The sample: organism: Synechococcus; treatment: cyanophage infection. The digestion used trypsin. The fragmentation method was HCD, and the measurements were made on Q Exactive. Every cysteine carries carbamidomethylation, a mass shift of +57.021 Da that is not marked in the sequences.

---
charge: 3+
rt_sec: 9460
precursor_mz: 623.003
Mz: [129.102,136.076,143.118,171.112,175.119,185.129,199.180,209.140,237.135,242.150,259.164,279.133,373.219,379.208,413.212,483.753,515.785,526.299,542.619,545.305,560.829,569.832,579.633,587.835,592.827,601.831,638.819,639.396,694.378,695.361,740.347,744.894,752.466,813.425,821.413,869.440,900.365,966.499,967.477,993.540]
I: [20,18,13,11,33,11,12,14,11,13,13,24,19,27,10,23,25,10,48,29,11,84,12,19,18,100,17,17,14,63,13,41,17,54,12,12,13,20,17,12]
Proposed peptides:
- LQHVLMDLGDLDSVRR [0.99]
Modifications: none
Monoisotopic mass: 1865.9782 Da
Share of listed intensity explained: 37%
Bond coverage: 8 of 15
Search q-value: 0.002
Stretches of unproven order: L1-Q2, M6-D7, L8-D10, L11-D12, S13-R15
Identified fragments: 695.361 [y12^2+], 813.425 [y14^2+], 542.619 [y14^3+], 744.894 [y13^2+], 175.119 [y1], 379.208 [b3], 515.785 [y9^2+], 373.219 [y6^2+], 638.819 [y11^2+], 242.150 [b2], 259.164 [y4^2+]